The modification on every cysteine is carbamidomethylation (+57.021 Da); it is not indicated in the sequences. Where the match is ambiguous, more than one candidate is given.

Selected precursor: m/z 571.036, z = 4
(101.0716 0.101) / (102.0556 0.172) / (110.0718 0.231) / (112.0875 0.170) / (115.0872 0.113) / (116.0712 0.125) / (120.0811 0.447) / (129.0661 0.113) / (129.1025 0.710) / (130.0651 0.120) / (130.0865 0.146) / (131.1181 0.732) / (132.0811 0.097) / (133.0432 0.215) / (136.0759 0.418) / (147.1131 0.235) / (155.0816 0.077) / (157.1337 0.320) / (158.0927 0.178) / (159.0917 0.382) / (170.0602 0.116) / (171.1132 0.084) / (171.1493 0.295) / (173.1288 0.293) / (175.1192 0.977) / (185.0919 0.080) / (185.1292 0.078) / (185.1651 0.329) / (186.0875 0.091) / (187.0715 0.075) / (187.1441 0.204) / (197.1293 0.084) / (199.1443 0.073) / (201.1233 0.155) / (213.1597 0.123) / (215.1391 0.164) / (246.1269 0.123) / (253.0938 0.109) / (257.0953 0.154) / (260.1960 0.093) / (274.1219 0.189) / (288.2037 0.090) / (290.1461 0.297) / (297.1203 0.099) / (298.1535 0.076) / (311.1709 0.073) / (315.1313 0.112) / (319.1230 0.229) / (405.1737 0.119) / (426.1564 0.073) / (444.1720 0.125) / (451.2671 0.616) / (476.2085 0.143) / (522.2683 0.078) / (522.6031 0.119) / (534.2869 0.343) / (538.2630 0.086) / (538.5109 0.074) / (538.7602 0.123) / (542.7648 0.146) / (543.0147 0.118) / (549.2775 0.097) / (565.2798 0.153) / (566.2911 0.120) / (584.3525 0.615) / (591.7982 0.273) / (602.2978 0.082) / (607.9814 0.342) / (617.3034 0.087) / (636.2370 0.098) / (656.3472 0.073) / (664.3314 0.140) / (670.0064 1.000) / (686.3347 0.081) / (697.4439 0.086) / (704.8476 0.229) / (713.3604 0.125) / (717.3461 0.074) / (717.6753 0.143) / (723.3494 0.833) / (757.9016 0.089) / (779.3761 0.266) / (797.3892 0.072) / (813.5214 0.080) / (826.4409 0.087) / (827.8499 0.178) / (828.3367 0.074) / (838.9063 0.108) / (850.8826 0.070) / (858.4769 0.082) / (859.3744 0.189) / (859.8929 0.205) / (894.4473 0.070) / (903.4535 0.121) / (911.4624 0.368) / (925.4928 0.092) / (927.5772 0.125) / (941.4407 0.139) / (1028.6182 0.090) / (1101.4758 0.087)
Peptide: LCWKERPEDRPTFDYLR (99%)
PTMs: only the fixed ones; Theoretical neutral mass: 2280.1110 Da; Explained intensity: 44%; Taxon: Homo sapiens; Precursor neutral mass: 2280.115 Da; Order not shown by the fragments: P7-E8, P11-T12
Assigned peaks: 102.0556 -> E immonium, 112.0875 -> R-17 immonium, 120.0811 -> F immonium, 133.0432 -> C(cam) immonium, 136.0759 -> Y immonium, 158.0927 -> y1-17, 159.0917 -> W immonium, 175.1192 -> y1, 246.1269 -> a2, 274.1219 -> b2, 288.2037 -> y2, 451.2671 -> y3, 522.2683 -> y12(3+), 522.6031 -> y12(3+) M+1, 534.2869 -> y8(2+), 542.7648 -> y16(4+), 543.0147 -> y16(4+) M+1, 565.2798 -> y13(3+), 566.2911 -> y4, 591.7982 -> y9(2+), 607.9814 -> y14(3+), 670.0064 -> y15(3+), 704.8476 -> y11(2+), 713.3604 -> y5, 717.3461 -> b5, 723.3494 -> y16(3+), 797.3892 -> y6-17, 838.9063 -> y13-17(2+), 911.4624 -> y7

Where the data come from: This one is from Homo sapiens. Sample conditions: material: peripheral blood mononuclear cells; treatment: inflammatory stimulation plus dexamethasone; extract: cytoplasmic proteins. Protease for the digest: trypsin. Dissociation method: HCD.